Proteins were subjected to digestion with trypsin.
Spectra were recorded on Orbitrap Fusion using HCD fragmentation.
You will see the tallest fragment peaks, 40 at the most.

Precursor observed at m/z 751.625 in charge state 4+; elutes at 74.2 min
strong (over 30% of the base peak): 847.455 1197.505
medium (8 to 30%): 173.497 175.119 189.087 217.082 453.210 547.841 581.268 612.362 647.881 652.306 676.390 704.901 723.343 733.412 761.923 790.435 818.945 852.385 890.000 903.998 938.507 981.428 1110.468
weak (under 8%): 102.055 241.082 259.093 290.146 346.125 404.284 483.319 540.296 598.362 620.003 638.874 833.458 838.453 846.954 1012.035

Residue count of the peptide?
Its length is 24 residues.

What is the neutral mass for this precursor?
3002.471 Da, from (m/z − 1.00728) × 4.

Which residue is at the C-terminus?
Arginine (R)

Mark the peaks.
m/z 175.119: y1+
m/z 290.146: y2+
m/z 453.210: y3+
m/z 581.268: y4+
m/z 652.306: y5+
m/z 723.343: y6+
m/z 852.385: y7+
m/z 981.428: y8+
m/z 1110.468: y9+
m/z 1197.505: y10+
m/z 404.284: b1+
m/z 483.319: b3++
m/z 547.841: b4++
m/z 612.362: b5++
m/z 647.881: b6++
m/z 676.390: b7++
m/z 704.901: b8++
m/z 733.412: b9++
m/z 761.923: b10++
m/z 790.435: b11++
m/z 818.945: b12++
m/z 847.455: b13++
m/z 903.998: b14++
m/z 1012.035: b16++
m/z 638.874: b6-H2O++
m/z 838.453: b13-H2O++
m/z 938.507: b15-H2O++
m/z 189.087: SE-CO internal
m/z 217.082: SE internal
m/z 241.082: EE-H2O internal
m/z 259.093: EE internal
m/z 346.125: SEE internal
m/z 102.055: immonium E

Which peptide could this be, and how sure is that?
{"[+304.2071]-VEK[+304.2071]EEAGGGGGGGISEEEAAQYDR": "very strong"}

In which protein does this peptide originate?
SUMO-activating enzyme subunit 1 (Sae1, Q9R1T2), residues 2 to 25.

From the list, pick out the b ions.
b1, b3, b4, b5, b6, b7, b8, b9, b10, b11, b12, b13, b14 and b16.

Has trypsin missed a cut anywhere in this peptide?
The chain stayed uncut after K3, which makes 1.

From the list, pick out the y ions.
y1, y2, y3, y4, y5, y6, y7, y8, y9 and y10.